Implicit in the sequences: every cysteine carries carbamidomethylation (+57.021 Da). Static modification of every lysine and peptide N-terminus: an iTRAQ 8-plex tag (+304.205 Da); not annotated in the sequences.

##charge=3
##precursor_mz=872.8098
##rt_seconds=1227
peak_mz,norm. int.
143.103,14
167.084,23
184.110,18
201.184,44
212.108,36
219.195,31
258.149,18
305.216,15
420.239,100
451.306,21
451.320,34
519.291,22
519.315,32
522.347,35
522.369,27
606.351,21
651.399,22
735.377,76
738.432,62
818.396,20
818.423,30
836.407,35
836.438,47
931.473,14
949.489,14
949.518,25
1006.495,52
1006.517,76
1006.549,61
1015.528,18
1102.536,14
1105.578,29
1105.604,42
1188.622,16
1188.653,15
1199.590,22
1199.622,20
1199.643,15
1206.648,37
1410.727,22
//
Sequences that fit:
1. DVSETLGVTPNPSNYSEAK (prob. 99%)
Molecular formula: C99[13C]14H182N28[15N]2O40 | Calculated mass: 2615.3540 Da | Mass error: +20.5 ppm | Matched intensity: 56% | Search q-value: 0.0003 | Observed mass: 2615.408 Da
Peak annotations:
305.216: intact tag
420.239: b1
451.320: y1
519.315: b2
522.347: y2
606.351: b3
651.399: y3
735.377: b4
738.432: y4
818.423: b5-H2O
836.438: b5
949.518: b6
1006.549: b7
1015.528: y6
1105.604: b8
1188.653: b9-H2O
1199.622: y8
1206.648: b9
1410.727: y10

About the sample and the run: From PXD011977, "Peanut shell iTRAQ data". Sample source (organism): Arachis hypogaea. Experimental condition: run type: fraction series; material: shell; extract: high-pH reversed-phase peptide fraction; itraq channels: mixed treatment conditions. Digestion protease: trypsin. Acquisition instrument: TripleTOF 5600.